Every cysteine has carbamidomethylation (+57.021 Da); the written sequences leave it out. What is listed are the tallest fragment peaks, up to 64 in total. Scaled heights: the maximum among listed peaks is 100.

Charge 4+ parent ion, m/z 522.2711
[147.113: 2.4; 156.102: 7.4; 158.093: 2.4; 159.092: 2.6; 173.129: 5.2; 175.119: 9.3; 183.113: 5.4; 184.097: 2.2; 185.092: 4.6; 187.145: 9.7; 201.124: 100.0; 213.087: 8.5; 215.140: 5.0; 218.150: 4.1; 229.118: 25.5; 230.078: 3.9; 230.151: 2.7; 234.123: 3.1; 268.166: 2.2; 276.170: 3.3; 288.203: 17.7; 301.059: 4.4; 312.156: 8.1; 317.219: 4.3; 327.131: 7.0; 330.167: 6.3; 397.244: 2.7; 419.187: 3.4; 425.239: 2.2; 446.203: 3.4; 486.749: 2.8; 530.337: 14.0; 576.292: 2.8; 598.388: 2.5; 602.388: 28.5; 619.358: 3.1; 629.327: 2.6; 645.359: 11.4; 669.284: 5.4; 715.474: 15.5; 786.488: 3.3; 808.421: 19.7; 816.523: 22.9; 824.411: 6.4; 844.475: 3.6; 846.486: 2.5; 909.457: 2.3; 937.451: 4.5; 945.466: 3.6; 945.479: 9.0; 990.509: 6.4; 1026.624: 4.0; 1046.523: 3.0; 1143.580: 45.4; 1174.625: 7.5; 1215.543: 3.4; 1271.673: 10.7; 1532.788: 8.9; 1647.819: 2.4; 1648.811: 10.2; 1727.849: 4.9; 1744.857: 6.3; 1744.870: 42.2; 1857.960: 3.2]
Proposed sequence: DILPDNFKPTHYDLEIR
ID confidence: firm, 99%
Close rivals: -
Modified residues: none; Chemical formula: C95H144N24O29; Intensity explained: 59%; Bond coverage: 12 of 16; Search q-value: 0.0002; Taxon: Sordaria macrospora; Residues the ladder does not order: D1-I2, N6-F7, D13-E15
Assigned peaks:
| m/z | ion |
|---|---|
| 201.124 | a2 |
| 1143.580 | y9 |
| 1744.870 | y14 |
| 229.118 | b2 |
| 808.421 | y6 |
| 288.203 | y2 |
| 645.359 | y5 |
| 1271.673 | y10 |
| 175.119 | y1 |
| 945.479 | y7 |
| 1532.788 | y12 |
| 213.087 | internal PD |
| 327.131 | internal PDN |
| 824.411 | y13 2+ |
| 1727.849 | y14-NH3 |
| 185.092 | internal PD-CO |
| 230.078 | internal DN |
| 276.170 | internal FK |
| 1857.960 | y15 |
| 1046.523 | y8 |
| 158.093 | y1-NH3 |
| 1647.819 | y13 |

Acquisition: Taxon: Sordaria macrospora. The study establishes TurboID-based proximity labeling (BioID) in the filamentous fungus Sordaria macrospora, using the STRIPAK complex interactor SCI1 as bait. Four biological replicates of a deletion strain complemented with SCI1-TurboID and four of a control strain expressing free TurboID were biotin-boosted, and biotinylated proteins were affinity-enriched and quantified label-free. Sample details: material: mycelium; medium: Sordaria Westergaard's medium with 50 nM biotin and 40 mg/L arginine; time: 4 days growth; treatment: biotin boost 10 µM, 30 min; extract: biotin affinity purification (Strep-Tactin). Proteins were digested with trypsin. The mass spectrometer used for acquisition was Q Exactive HF. Processing: isotope clusters collapsed and converted to charge 1; other peaks left as measured.